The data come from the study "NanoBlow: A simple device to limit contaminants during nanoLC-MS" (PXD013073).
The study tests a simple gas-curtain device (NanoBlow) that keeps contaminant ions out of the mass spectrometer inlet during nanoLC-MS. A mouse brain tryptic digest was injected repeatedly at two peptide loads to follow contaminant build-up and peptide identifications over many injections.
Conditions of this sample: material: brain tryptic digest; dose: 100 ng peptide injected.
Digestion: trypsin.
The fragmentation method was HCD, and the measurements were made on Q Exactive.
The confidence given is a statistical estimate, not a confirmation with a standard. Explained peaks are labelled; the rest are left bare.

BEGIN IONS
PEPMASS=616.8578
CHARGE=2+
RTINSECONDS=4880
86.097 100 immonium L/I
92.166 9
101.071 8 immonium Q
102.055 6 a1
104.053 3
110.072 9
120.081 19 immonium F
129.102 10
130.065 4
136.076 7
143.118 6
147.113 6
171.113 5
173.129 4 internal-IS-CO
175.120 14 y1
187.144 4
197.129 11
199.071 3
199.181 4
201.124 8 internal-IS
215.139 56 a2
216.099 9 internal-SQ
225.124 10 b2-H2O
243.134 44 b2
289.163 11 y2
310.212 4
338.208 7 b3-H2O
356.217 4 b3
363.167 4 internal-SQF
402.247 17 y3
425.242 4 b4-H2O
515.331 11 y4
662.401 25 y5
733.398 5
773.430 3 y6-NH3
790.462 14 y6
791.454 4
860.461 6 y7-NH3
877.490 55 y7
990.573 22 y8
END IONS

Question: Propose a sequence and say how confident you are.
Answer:
* ELISQFLLNR, confident

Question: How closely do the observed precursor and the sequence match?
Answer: The deviation from the calculated m/z of 616.8535 is +7.0 ppm.

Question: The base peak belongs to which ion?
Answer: The m/z 86.097 peak is immonium L/I, meaning the immonium ion of leucine or isoleucine.

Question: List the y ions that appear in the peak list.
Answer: y1, y2, y3, y4, y5, y6, y7 and y8.